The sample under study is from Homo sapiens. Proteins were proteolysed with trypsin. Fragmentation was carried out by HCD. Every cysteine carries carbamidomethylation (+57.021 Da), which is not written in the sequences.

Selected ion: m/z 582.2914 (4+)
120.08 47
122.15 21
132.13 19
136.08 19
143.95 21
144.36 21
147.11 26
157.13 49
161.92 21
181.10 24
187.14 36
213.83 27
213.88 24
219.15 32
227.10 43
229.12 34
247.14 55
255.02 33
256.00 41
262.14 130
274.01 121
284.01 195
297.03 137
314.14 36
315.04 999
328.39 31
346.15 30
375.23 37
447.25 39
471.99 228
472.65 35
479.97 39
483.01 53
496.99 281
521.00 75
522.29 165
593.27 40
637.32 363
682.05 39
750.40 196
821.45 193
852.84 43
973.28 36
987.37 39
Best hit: FVHSEN(deam)QHLVSPEALDFLDK [low]; alternatively FVHSENQ(deam)HLVSPEALDFLDK [very low]
Interpreted peaks for the leading candidate: Imm-F = 120.08, y1 = 147.11, a2 = 219.15, b2 = 247.14, y2 = 262.14, internal-SPE = 314.14, y3 = 375.23, y4 = 522.29, y5 = 637.32, y6 = 750.40, y7 = 821.45